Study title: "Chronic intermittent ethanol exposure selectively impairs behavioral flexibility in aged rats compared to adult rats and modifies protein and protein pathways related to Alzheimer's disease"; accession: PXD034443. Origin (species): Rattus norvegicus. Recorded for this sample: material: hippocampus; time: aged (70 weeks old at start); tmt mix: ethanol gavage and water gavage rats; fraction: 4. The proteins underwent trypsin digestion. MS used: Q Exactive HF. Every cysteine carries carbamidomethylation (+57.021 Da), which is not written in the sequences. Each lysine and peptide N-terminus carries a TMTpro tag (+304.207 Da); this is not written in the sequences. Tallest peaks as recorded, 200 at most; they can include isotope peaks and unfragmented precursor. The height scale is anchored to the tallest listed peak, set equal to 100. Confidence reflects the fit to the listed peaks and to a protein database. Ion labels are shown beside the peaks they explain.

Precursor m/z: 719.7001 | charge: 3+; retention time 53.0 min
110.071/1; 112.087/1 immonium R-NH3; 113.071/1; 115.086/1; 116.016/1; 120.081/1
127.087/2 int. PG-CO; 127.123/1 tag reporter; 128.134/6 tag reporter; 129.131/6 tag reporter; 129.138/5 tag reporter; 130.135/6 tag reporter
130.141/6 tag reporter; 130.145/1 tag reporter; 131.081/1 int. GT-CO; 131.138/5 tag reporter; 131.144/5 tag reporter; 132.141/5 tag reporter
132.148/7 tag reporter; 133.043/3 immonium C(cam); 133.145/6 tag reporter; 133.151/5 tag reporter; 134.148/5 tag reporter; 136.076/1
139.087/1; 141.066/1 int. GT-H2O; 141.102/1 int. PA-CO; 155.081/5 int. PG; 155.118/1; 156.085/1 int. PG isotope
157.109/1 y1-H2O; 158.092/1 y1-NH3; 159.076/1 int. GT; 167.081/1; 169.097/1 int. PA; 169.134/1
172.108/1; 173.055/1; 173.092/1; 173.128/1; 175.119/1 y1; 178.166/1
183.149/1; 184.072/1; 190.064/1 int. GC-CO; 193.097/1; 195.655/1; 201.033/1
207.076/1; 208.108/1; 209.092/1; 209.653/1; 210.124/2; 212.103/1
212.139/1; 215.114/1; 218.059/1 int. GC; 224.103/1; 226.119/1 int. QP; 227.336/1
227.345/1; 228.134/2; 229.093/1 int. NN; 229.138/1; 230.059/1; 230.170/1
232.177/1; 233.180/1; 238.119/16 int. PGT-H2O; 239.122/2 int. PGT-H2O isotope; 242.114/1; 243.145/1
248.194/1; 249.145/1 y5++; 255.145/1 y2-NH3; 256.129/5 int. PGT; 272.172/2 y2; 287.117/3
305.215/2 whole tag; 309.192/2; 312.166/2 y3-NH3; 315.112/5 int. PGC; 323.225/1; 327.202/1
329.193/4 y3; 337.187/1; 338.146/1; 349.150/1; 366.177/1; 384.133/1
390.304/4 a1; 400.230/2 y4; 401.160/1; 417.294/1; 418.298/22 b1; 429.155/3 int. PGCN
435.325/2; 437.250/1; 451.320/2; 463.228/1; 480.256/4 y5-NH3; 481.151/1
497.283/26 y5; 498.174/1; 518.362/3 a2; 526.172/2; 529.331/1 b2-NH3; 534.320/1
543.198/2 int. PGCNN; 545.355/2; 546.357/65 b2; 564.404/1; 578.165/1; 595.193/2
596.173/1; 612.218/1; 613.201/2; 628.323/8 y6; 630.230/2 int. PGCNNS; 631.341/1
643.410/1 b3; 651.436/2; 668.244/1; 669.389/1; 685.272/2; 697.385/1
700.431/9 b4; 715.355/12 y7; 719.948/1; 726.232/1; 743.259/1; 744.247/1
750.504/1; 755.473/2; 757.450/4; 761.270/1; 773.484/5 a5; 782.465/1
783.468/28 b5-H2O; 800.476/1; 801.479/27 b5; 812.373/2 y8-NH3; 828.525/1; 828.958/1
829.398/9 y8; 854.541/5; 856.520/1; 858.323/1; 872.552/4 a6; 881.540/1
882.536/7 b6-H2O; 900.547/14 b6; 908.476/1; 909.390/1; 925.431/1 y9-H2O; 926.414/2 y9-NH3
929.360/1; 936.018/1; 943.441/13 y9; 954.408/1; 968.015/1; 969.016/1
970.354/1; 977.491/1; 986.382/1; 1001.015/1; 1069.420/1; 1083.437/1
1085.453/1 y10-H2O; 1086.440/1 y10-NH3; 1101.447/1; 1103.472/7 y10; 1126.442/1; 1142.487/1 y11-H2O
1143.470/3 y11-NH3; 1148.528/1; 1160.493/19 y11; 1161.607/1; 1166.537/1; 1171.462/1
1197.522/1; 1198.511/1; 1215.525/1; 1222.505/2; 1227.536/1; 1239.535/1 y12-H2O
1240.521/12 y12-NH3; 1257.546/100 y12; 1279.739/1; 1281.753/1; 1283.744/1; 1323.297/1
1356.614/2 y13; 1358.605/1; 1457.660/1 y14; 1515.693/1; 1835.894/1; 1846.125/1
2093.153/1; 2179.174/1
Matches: {"IQPGTVPGCNNSMPAGPR": 0.99}
Calculated monoisotopic mass: 2156.0791 Da
From protein: Phospholipid phosphatase-related protein type 4 (Plppr4, Q7TMB7)
Residues: 506-523
Organism: Rattus norvegicus
Order taken from the database: none